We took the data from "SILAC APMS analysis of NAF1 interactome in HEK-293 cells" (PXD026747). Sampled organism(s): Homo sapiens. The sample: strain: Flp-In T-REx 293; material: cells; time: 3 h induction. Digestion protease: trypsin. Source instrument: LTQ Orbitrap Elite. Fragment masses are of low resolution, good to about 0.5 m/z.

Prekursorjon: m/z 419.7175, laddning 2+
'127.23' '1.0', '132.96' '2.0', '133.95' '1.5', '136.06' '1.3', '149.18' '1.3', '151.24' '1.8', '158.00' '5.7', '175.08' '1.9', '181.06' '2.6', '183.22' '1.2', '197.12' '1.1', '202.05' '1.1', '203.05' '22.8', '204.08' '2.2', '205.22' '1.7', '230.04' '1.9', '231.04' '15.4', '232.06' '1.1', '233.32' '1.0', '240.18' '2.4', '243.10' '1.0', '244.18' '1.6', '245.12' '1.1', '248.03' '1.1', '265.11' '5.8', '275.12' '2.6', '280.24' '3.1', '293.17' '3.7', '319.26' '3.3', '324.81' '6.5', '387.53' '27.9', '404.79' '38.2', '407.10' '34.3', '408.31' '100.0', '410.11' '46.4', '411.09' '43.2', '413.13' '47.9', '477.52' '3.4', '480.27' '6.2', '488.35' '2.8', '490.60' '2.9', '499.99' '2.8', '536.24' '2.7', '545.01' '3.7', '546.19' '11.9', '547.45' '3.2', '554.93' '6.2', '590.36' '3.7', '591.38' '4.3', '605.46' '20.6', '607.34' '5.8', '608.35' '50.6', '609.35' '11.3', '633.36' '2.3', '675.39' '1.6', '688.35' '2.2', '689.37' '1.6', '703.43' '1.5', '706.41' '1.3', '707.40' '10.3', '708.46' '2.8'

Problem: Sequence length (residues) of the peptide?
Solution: It has 7 residues.

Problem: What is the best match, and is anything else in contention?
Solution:
* MVQEAEK[Label:2H(4)]: 99%

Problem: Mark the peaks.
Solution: 280.24 -> y2, 480.27 -> y4, 608.35 -> y5, 707.40 -> y6, 231.04 -> b2, 488.35 -> b4, 688.35 -> b6, 590.36 -> y5-H2O, 591.38 -> y5-NH3, 203.05 -> a2, 609.35 -> y5 13C, 708.46 -> y6 13C

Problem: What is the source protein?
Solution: Heat shock cognate 71 kDa protein (HSPA8, P11142), residues 518 to 524 (other genes whose proteins hold it: 1).

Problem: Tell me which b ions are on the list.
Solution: b2, b4 and b6.

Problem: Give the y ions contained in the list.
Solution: y2, y4, y5 and y6.